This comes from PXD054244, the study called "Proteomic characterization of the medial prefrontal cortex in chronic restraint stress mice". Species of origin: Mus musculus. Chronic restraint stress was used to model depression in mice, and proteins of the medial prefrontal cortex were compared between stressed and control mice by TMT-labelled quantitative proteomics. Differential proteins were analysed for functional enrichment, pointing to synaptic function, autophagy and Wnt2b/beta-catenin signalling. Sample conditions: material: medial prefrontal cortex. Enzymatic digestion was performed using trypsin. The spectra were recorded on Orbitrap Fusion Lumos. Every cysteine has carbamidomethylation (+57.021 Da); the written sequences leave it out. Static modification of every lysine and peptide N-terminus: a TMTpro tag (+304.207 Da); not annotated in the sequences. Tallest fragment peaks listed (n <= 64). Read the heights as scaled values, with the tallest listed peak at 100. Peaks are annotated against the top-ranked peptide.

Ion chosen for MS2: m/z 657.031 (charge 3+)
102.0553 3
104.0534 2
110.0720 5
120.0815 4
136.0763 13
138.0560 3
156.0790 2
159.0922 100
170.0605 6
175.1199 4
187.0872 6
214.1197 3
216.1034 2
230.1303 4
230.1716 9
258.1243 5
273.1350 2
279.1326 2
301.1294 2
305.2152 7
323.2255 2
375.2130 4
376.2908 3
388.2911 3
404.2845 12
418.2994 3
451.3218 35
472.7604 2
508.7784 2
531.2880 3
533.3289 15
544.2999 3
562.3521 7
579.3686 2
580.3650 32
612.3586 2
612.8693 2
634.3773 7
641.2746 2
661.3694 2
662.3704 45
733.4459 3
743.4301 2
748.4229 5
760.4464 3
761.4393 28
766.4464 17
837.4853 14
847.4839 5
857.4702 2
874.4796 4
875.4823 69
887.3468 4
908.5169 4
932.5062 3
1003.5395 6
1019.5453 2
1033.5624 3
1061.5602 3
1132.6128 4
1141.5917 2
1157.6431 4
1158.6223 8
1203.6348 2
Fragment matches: y1 +K (451.3218), y2 +E (580.3650), y3 +W (766.4464), y4 +A (837.4853), y5 +A (908.5169), b1 +V (404.2845), b2 +E (533.3289), b3 +E (662.3704), b4 +V (761.4393), b5 +N (875.4823), b6 +W (1061.5602), b7 +A (1132.6128), b8 +A (1203.6348), y2-H2O (562.3521), y3-NH3(2+) (375.2130), b4-H2O (743.4301), b5-H2O (857.4702), a1 (376.2908), a3 (634.3773), a4 (733.4459), a5 (847.4839), a6 (1033.5624), int. VN (214.1197), int. WA-CO (230.1303), int. WA (258.1243), int. NW-CO (273.1350), int. NW (301.1294), imm E (102.0553), imm W (159.0922), intact tag (305.2152)
First choice: VEEVNWAAWEK
Match confidence: very strong, 99%
Modified residues: only the fixed ones
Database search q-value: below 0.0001
Organism: Mus musculus
Order not shown by the fragments: none